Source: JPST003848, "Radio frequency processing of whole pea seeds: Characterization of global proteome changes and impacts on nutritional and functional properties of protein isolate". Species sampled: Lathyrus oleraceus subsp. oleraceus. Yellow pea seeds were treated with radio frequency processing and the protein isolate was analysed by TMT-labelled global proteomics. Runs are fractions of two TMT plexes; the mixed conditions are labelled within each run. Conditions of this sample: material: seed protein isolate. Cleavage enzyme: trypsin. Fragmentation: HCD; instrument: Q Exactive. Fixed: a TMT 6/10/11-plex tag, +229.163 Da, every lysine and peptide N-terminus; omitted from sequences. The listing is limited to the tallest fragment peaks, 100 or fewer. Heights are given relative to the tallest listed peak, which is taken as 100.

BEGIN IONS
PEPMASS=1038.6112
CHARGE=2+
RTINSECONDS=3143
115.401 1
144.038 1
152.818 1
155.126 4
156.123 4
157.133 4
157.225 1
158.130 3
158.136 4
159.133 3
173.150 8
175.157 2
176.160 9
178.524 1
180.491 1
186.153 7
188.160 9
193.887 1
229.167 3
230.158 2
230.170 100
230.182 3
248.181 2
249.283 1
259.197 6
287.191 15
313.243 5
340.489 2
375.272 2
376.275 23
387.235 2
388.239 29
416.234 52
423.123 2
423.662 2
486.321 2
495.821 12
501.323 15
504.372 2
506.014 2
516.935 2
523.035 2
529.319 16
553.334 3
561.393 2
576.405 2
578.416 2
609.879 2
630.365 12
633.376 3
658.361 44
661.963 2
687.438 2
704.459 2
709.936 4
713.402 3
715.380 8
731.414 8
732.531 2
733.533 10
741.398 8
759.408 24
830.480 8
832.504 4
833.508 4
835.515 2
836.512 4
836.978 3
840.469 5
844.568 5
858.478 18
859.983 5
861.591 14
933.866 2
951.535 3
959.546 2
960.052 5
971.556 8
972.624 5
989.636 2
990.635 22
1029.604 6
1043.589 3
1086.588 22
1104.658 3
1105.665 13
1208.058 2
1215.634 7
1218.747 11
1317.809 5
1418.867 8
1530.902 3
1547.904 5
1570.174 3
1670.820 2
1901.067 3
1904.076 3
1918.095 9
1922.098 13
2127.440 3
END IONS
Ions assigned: intact tag 230.17 | a1 259.20 | b1 287.19 | y1 376.28 | a2 388.24 | b2 416.23 | int QK 486.32 | a3 501.32 | b3 529.32 | y6²⁺ 609.88 | a4 630.37 | b4 658.36 | y8²⁺ 709.94 | a5 731.41 | y2 733.53 | b5-H2O 741.40 | b5 759.41 | a6 830.48 | b6-H2O 840.47 | y3-NH3 844.57 | b6 858.48 | y3 861.59 | b7 971.56 | y4-H2O 972.62 | y4 990.64 | precursor-H2O²⁺ 1029.60 | b8 1086.59 | y5 1105.67 | b9 1215.63 | y6 1218.75 | y7 1317.81 | y8 1418.87 | y9 1547.90
Peptide call: GELETVLDEQKK (confidence 0.99)
Formula: C83[13C]12H161N18[15N]3O29; Monoisotopic mass: 2075.2083 Da; Error: -0.2 ppm; Share of listed intensity explained: 70%; Bonds covered: 11 of 11; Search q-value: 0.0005; Protein's organism: Pisum sativum; Observed mass: 2075.208 Da; Order taken from the database: none